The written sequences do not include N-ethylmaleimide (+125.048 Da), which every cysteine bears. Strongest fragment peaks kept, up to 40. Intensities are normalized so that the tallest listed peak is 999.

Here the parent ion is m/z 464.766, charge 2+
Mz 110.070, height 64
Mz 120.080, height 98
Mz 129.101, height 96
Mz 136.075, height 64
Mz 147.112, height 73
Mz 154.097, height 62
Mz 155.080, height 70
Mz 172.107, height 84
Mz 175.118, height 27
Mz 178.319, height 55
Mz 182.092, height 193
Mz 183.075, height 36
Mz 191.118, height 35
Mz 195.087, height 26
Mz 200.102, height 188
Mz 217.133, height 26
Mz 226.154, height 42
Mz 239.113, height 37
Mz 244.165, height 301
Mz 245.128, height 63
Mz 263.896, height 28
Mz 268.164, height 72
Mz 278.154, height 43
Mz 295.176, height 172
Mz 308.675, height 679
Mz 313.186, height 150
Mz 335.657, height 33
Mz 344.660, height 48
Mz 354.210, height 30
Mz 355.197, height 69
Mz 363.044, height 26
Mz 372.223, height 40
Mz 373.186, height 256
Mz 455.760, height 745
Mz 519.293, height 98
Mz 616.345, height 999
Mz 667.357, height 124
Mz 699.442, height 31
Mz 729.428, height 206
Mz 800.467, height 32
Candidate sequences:
1) QAIPFQPK (0.99)
Modifications: none
Formula: C44H69N11O11
Intensity explained: 87%
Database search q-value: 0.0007
Interpreted peaks: 120.080 = immonium F, 129.101 = y1-H2O, 147.112 = y1, 172.107 = a2, 182.092 = b2-H2O, 183.075 = b2-NH3, 200.102 = b2, 217.133 = int(PF-CO), 226.154 = y2-H2O, 244.165 = y2, 245.128 = int(PF), 295.176 = b3-H2O, 308.675 = y5(2+), 313.186 = b3, 354.210 = y3-H2O, 355.197 = y3-NH3, 372.223 = y3, 373.186 = int(PFQ), 455.760 = precursor-H2O(2+), 519.293 = y4, 616.345 = y5, 667.357 = b6-H2O, 729.428 = y6, 800.467 = y7

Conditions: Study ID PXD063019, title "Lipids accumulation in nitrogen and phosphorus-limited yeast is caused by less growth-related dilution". Species listed for the study: Yarrowia lipolytica and Rhodotorula toruloides. The study tests whether lipid accumulation in nitrogen- or phosphorus-limited oleaginous yeasts comes from higher lipid biosynthetic flux or from less dilution by growth, using 13C-glucose tracing and quantitative proteomics in Rhodotorula toruloides and Yarrowia lipolytica. These runs are label-free, absolute-quantification proteomics of R. toruloides lysate spiked with the UPS2 standard and fractionated by reverse-phase HPLC. Digest: trypsin. Acquired with HCD fragmentation.